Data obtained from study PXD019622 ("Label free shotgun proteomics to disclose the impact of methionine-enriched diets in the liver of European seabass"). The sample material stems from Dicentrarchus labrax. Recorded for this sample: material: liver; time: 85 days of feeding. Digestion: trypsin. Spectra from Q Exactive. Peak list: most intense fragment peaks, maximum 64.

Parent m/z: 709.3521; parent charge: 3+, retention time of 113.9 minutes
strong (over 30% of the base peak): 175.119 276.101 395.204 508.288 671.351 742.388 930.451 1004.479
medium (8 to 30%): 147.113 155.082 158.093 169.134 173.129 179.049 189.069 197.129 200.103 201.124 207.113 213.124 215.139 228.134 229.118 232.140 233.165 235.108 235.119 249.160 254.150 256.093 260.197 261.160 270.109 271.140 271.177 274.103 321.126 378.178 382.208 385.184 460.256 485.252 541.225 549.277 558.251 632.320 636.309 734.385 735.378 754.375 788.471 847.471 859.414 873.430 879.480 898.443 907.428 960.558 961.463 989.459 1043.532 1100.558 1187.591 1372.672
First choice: ASDLGNPVGQSGLGMAYLYGR
Reliability: firm, 99%
Modified residues: none
Theoretical neutral mass: 2125.0262 Da
Mass error: +3.9 ppm
Explained intensity: 59%
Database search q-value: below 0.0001
Protein: Protein sel-1 homolog 1 (sel1l, A0A8P4G4M3)
Protein positions: 435-455
Neutral mass: 2125.034 Da
Fragment ions:
| m/z | ion |
|---|---|
| 158.093 | y1-NH3 |
| 169.134 | internal PV-CO |
| 175.119 | y1 |
| 189.069 | internal GM |
| 197.129 | internal PV |
| 201.124 | internal DL-CO |
| 207.113 | internal AY-CO |
| 228.134 | internal GLG |
| 229.118 | internal DL |
| 232.140 | y2 |
| 235.108 | internal AY |
| 254.150 | internal PVG |
| 256.093 | b3-H2O |
| 274.103 | b3 |
| 378.178 | y3-NH3 |
| 382.208 | internal LGNP |
| 395.204 | y3 |
| 508.288 | y4 |
| 541.225 | b6-NH3 |
| 558.251 | b6 |
| 671.351 | y5 |
| 742.388 | y6 |
| 754.375 | b8 |
| 873.430 | y7 |
| 930.451 | y8 |
| 1043.532 | y9 |
| 1100.558 | y10 |
| 1187.591 | y11 |
| 1372.672 | y13 |